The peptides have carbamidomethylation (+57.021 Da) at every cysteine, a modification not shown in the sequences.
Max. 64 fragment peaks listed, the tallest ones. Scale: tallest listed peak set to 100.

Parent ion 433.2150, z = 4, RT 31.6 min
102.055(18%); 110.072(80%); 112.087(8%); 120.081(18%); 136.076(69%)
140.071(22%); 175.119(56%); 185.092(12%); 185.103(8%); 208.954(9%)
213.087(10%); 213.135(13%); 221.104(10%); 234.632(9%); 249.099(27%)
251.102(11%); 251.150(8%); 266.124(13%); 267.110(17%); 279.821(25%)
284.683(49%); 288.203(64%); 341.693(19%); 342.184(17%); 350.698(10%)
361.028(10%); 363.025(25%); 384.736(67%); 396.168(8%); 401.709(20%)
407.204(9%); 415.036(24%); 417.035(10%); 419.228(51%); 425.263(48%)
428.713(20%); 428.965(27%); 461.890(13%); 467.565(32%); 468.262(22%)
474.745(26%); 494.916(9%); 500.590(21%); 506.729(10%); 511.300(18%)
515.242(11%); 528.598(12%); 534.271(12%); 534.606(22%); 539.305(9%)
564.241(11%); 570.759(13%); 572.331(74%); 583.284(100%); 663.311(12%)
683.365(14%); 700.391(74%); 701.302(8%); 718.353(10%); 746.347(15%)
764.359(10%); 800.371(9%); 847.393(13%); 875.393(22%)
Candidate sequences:
  ETVRDYEHQFHLR (0.99)
PTMs: none | Monoisotopic mass: 1728.8332 Da | Mass error: -1.3 ppm | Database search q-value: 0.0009 | From protein: Rab GTPase-binding effector protein 1 (RABEP1, Q15276) | Taxon: Homo sapiens
Peak annotations: 583.28: b5-H2O | 110.07: Imm-H | 700.39: y5 | 572.33: y4 | 136.08: Imm-Y | 288.20: y2 | 175.12: y1 | 419.23: y6++ | 425.26: y3 | 467.57: y10+++ | 428.97: precursor-H2O++++ 13C | 249.10: internal-EH-H2O | 474.75: y7-H2O++ | 279.82: y6+++ | 875.39: b7-H2O | 468.26: b4-H2O | 534.61: y12+++ 13C | 500.59: y11+++ | 428.71: precursor-H2O++++ | 102.06: a1 | 120.08: Imm-F | 267.11: internal-EH | 342.18: y5-NH3++ | 746.35: b6-H2O | 683.37: y5-NH3 | 266.12: internal-HQ | 213.14: y3++ | 570.76: b9-H2O++ | 534.27: y12+++ | 564.24: internal-RDYE | 350.70: y5++ | 506.73: b8-H2O++ | 213.09: b2-H2O | 764.36: b6 | 234.63: b4-H2O++ | 251.15: internal-HL | 112.09: Imm-R-NH3

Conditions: The sample material stems from Homo sapiens. Experimental condition: run type: fraction series; material: purified dynactin complex from brain; treatment: BS3 crosslinking; dose: 1.5 mM BS3; time: 2 hours crosslinking at 4 °C; extract: strong cation exchange crosslink enrichment; fraction: SCX fractions 24-27. Digest: trypsin. The spectra were recorded on Orbitrap Fusion Lumos.